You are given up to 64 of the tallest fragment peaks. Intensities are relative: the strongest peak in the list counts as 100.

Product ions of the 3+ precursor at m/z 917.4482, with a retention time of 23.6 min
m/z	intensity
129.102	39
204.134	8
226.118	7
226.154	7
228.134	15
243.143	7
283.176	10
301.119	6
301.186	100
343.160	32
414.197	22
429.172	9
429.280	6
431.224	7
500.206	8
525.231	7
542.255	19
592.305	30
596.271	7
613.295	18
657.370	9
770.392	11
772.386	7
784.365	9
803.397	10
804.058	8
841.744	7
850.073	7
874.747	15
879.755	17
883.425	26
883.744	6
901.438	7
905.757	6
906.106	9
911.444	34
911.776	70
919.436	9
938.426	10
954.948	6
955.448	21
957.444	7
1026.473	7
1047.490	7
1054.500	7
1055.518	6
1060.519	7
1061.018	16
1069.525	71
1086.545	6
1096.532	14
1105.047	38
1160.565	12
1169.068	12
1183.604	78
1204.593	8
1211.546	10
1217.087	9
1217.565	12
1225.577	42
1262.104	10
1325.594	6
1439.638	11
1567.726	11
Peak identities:
- 204.13: y2
- 301.19: y3
- 429.28: y4
- 657.37: y6
- 772.39: y7
- 901.44: y8
- 1086.55: y10
- 1183.60: y11
- 592.31: y11^2
- 770.39: y14^2
- 1069.53: y19^2
- 1105.05: y20^2
- 1169.07: y21^2
- 1204.59: y22^2
- 803.40: y22^3
- 1262.10: y23^2
- 841.74: y23^3
- 879.76: y24^3
- 228.13: b2
- 343.16: b3
- 414.20: b4
- 542.26: b5
- 613.30: b6
- 1096.53: b10
- 1211.55: b11
- 1325.59: b12
- 1439.64: b13
- 1567.73: b14
- 784.37: b14^2
- 1047.49: b19^2
- 1225.58: b22^2
- 129.10: y1-18
- 283.18: y3-18
- 883.43: y8-18
- 1060.52: y19-18^2
- 1061.02: y19-17^2
- 1160.57: y21-17^2
- 525.23: b5-17
- 596.27: b6-17
- 911.44: precursor-18^3
- 911.78: precursor-17^3
- 226.15: internal PK
- 243.14: internal NK
- 429.17: internal NDAQ
Best match: LNDAQAPKEEDNNKPGKEDNNKPGK - 99%
Elemental formula: C113H184N36O44; Error: -1.4 ppm; Share of listed intensity explained: 84%; Backbone bonds with an ion: 18 of 24; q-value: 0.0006; Measured neutral mass: 2749.323 Da; Stretches of unproven order: P7-E10, G16-K17, G24-K25

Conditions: The peptides result from digestion with trypsin. Fragmentation was carried out by HCD.